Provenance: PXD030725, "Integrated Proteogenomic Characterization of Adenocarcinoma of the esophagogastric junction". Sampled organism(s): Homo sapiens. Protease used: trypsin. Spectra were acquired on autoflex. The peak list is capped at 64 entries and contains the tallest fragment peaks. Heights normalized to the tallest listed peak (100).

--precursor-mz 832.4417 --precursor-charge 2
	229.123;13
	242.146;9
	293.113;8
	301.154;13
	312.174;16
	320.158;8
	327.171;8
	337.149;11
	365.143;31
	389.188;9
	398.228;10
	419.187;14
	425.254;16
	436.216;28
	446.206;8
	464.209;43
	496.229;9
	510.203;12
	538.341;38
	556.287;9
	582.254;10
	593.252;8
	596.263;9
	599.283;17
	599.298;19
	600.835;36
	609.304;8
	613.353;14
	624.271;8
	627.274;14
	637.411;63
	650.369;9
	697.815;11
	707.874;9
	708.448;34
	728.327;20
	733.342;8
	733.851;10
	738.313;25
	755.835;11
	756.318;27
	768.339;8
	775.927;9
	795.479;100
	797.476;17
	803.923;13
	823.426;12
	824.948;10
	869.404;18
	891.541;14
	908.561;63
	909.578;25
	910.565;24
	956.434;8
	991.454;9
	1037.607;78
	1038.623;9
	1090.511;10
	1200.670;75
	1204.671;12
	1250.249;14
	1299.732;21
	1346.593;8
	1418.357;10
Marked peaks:
795.479,y7
1037.607,y9
1200.670,y10
637.411,y5
908.561,y8
464.209,b5
538.341,y4
600.835,y10++
708.448,y6
365.143,b4
436.216,a5
756.318,b7
738.313,b7-H2O
1299.732,y11
869.404,b8
425.254,y3
312.174,y2
627.274,b6
891.541,y8-NH3
803.923,y14++
823.426,parent-H2O++
337.149,a4
650.369,y11++
293.113,int(YE)
446.206,b5-H2O
956.434,b9
Rank 1: GGSYVYELSAVLIHR
Confidence: confident, 99%
Modifications: none; Elemental formula: C76H118N20O22; Monoisotopic mass: 1662.8730 Da; Source protein: Ubiquitin carboxyl-terminal hydrolase 48 (USP48, Q86UV5); Stretches of unproven order: G2-Y4, H14-R15